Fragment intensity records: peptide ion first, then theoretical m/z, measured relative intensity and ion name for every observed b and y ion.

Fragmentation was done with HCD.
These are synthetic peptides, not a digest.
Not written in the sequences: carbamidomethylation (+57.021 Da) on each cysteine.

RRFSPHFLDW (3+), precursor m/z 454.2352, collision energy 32
(391.214,1.00) <b6++>;
(578.804,0.58) <b9++>;
(464.749,0.51) <b7++>;
(205.097,0.17) <y1>;
(521.291,0.15) <b8++>;
(320.124,0.14) <y2>;
(781.422,0.03) <b6>;
(644.363,0.03) <b5>;
(274.159,0.01) <b4++>;
(322.685,0.01) <b5++>;
(313.210,0.01) <b2>;
(547.310,0.01) <b4>;
(460.278,0.01) <b3>;
(157.108,0.01) <b2++>;
(928.490,0.01) <b7>

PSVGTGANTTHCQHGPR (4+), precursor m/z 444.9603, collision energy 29
(747.337,1.00) <y14++>;
(446.204,0.78) <y7++>;
(604.273,0.64) <y10++>;
(547.251,0.62) <y9++>;
(496.728,0.59) <y8++>;
(668.302,0.56) <y12++>;
(185.092,0.38) <b2>;
(329.193,0.29) <y3>;
(499.251,0.21) <b6>;
(754.341,0.20) <y6>;
(718.826,0.20) <y13++>;
(639.791,0.18) <y11++>;
(403.184,0.17) <y10+++>;
(445.871,0.17) <y12+++>;
(498.560,0.15) <y14+++>;
(365.170,0.11) <y9+++>;
(479.553,0.10) <y13+++>;
(570.288,0.10) <b7>;
(466.252,0.09) <y4>;
(891.400,0.09) <y7>;
(272.172,0.08) <y2>;
(426.863,0.08) <y11+++>;
(341.182,0.07) <b4>;
(684.331,0.07) <b8>;
(377.674,0.07) <y6++>;
(284.160,0.07) <b3>;
(531.583,0.06) <y15+++>;
(594.311,0.06) <y5>;
(331.487,0.06) <y8+++>;
(560.594,0.04) <y16+++>;
(297.805,0.04) <y7+++>;
(442.230,0.04) <b5>;
(175.119,0.03) <y1>;
(656.291,0.03) <b13++>;
(233.630,0.03) <y4++>

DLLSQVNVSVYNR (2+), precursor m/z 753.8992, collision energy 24
(851.437,1.00) <y7>;
(638.326,0.88) <y5>;
(1165.596,0.74) <y10>;
(950.505,0.72) <y8>;
(229.118,0.62) <b2>;
(452.225,0.37) <y3>;
(342.202,0.37) <b3>;
(1078.564,0.35) <y9>;
(869.473,0.30) <b8>;
(656.361,0.27) <b6>;
(737.394,0.24) <y6>;
(639.844,0.22) <y11++>;
(429.234,0.17) <b4>;
(551.294,0.17) <y4>;
(583.302,0.12) <y10++>;
(557.293,0.12) <b5>;
(289.162,0.11) <y2>;
(1278.680,0.07) <y11>;
(770.404,0.06) <b7>;
(539.786,0.05) <y9++>;
(175.119,0.05) <y1>;
(956.505,0.03) <b9>;
(1055.573,0.01) <b10>;
(696.386,0.01) <y12++>

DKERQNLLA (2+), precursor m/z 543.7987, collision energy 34
(442.733,1.00) <b7++>;
(486.285,0.67) <y8++>;
(386.191,0.58) <b6++>;
(884.458,0.58) <b7>;
(203.139,0.44) <y2>;
(771.374,0.39) <b6>;
(499.275,0.34) <b8++>;
(843.468,0.24) <y7>;
(244.129,0.13) <b2>;
(657.331,0.10) <b5>;
(714.426,0.10) <y6>;
(529.273,0.08) <b4>;
(373.172,0.05) <b3>;
(997.543,0.04) <b8>

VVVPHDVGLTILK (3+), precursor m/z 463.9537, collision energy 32
(546.824,1.00) <y10++>;
(498.298,0.81) <y9++>;
(858.529,0.36) <y8>;
(199.144,0.33) <b2>;
(147.113,0.28) <y1>;
(260.197,0.18) <y2>;
(995.588,0.18) <y9>;
(644.434,0.14) <y6>;
(743.503,0.14) <y7>;
(596.358,0.11) <y11++>;
(1092.641,0.11) <y10>;
(474.329,0.06) <y4>;
(373.281,0.06) <y3>;
(645.893,0.03) <y12++>

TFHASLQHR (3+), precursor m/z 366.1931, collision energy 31
(711.390,1.00) <y6>;
(312.178,0.94) <y2>;
(640.353,0.90) <y5>;
(424.728,0.78) <y7++>;
(175.119,0.76) <y1>;
(440.236,0.62) <y3>;
(553.320,0.30) <y4>;
(386.182,0.22) <b3>;
(356.198,0.22) <y6++>;
(156.593,0.16) <y2++>;
(544.251,0.15) <b5>;
(320.680,0.13) <y5++>;
(457.219,0.12) <b4>;
(277.164,0.09) <y4++>;
(249.123,0.08) <b2>;
(498.262,0.08) <y8++>

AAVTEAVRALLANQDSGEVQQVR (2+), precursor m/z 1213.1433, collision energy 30
(902.469,1.00) <y8>;
(1523.818,0.62) <b15>;
(175.119,0.25) <y1>;
(977.527,0.21) <y18++>;
(629.373,0.16) <y5>;
(1330.635,0.11) <y12>;
(1095.652,0.09) <b11>;
(982.568,0.08) <b10>;
(1627.840,0.08) <y15>;
(798.447,0.07) <b8>;
(1259.597,0.07) <y11>;
(1443.719,0.06) <y13>;
(1166.689,0.06) <b12>;
(1796.914,0.05) <b18>;
(530.305,0.05) <y4>;
(274.187,0.05) <y2>;
(543.277,0.05) <b6>;
(815.437,0.04) <y7>;
(402.246,0.04) <y3>;
(1017.496,0.03) <y9>;
(1280.732,0.03) <b13>

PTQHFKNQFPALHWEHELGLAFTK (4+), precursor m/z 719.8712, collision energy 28
(874.960,1.00) <y15++>;
(564.783,0.50) <b9++>;
(583.642,0.27) <y15+++>;
(948.494,0.21) <y16++>;
(826.433,0.21) <y14++>;
(734.373,0.18) <y12++>;
(665.843,0.18) <y11++>;
(147.113,0.18) <y1>;
(893.459,0.17) <y22+++>;
(491.249,0.15) <b8++>;
(551.291,0.15) <y14+++>;
(508.282,0.13) <y9++>;
(611.294,0.12) <b5>;
(850.773,0.12) <y21+++>;
(931.460,0.11) <b15++>;
(613.309,0.11) <b10++>;
(739.389,0.11) <b6>;
(749.456,0.11) <y7>;
(710.010,0.11) <b17+++>;
(804.406,0.11) <b20+++>;
(636.372,0.10) <y6>;
(621.309,0.10) <b15+++>;
(248.160,0.09) <y2>;
(199.108,0.09) <b2>;
(828.085,0.09) <b21+++>;
(773.899,0.09) <b13++>;
(464.225,0.08) <b4>;
(370.198,0.08) <b6++>;
(805.087,0.08) <y20+++>;
(395.229,0.08) <y3>;
(790.915,0.06) <y13++>;
(466.266,0.06) <y4>;
(675.351,0.06) <y17+++>;
(327.166,0.04) <b3>

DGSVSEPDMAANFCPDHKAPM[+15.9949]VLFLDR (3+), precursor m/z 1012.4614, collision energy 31
(260.088,1.00) <b3>;
(175.119,0.52) <y1>;
(1231.077,0.46) <y21++>;
(1006.539,0.33) <y8>;
(1077.576,0.20) <y9>;
(1023.998,0.17) <y17++>;
(1342.730,0.16) <y11>;
(359.156,0.15) <b4>;
(173.056,0.14) <b2>;
(550.298,0.13) <y4>;
(446.188,0.13) <b5>;
(663.382,0.12) <y5>;
(575.231,0.12) <b6>;
(1554.810,0.11) <y13>;
(1059.517,0.11) <y18++>;
(671.869,0.10) <y11++>;
(931.458,0.10) <y15++>;
(1205.671,0.10) <y10>;
(988.479,0.10) <y16++>;
(1125.037,0.09) <y19++>;
(1339.114,0.09) <y23++>;
(403.230,0.08) <y3>;
(777.909,0.07) <y13++>;
(290.146,0.07) <y2>;
(503.773,0.06) <y8++>;
(1295.598,0.05) <y22++>;
(857.924,0.05) <y14++>

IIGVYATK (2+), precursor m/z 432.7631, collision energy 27
(638.351,1.00) <y6>;
(227.175,0.20) <b2>;
(751.435,0.19) <y7>;
(482.261,0.10) <y4>;
(248.160,0.09) <y2>;
(319.198,0.07) <y3>;
(284.197,0.03) <b3>;
(376.221,0.03) <y7++>;
(581.329,0.02) <y5>;
(147.113,0.02) <y1>;
(383.265,0.01) <b4>;
(291.168,0.01) <y5++>;
(319.679,0.01) <y6++>

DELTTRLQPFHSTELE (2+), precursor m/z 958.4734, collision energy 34
(957.500,1.00) <b8>;
(1201.621,0.51) <b10>;
(828.405,0.47) <b14++>;
(959.447,0.44) <y8>;
(669.844,0.38) <b11++>;
(245.077,0.34) <b2>;
(713.360,0.29) <b12++>;
(715.326,0.22) <y6>;
(716.357,0.21) <b6>;
(261.145,0.18) <y2>;
(763.884,0.12) <b13++>;
(1338.680,0.11) <b11>;
(884.947,0.11) <b15++>;
(479.254,0.10) <b8++>;
(358.161,0.09) <b3>;
(148.060,0.09) <y1>;
(527.780,0.09) <b9++>;
(459.209,0.04) <b4>;
(601.314,0.04) <b10++>;
(1054.553,0.04) <b9>;
(836.439,0.03) <y14++>;
(900.960,0.02) <y15++>;
(578.267,0.02) <y5>;
(678.849,0.02) <y11++>;
(491.235,0.02) <y4>;
(560.256,0.02) <b5>;
(390.187,0.01) <y3>;
(1425.712,0.01) <b12>

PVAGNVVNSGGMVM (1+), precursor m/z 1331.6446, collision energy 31
(538.298,1.00) <b6>;
(439.230,0.63) <b5>;
(637.367,0.40) <b7>;
(751.410,0.20) <b8>;
(268.166,0.18) <b3>;
(1182.594,0.16) <b13>;
(1083.525,0.15) <b12>;
(838.442,0.14) <b9>;
(952.485,0.13) <b11>

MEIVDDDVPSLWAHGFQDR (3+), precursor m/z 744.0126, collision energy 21
(879.398,1.00) <y15++>;
(928.932,0.90) <y16++>;
(261.090,0.68) <b2>;
(985.474,0.62) <y17++>;
(657.323,0.53) <y11++>;
(374.174,0.45) <b3>;
(821.884,0.21) <y14++>;
(473.243,0.14) <b4>;
(764.371,0.14) <y13++>;
(706.857,0.13) <y12++>;
(1049.995,0.08) <y18++>;
(588.270,0.05) <b5>;
(1313.639,0.04) <y11>;
(917.392,0.03) <b8>;
(759.353,0.03) <y6>;
(830.390,0.02) <y7>;
(622.294,0.02) <y5>;
(818.324,0.02) <b7>;
(703.297,0.02) <b6>;
(175.119,0.02) <y1>;
(1016.470,0.02) <y8>;
(508.738,0.01) <y8++>;
(565.273,0.01) <y4>;
(565.281,0.01) <y9++>;
(380.180,0.01) <y6++>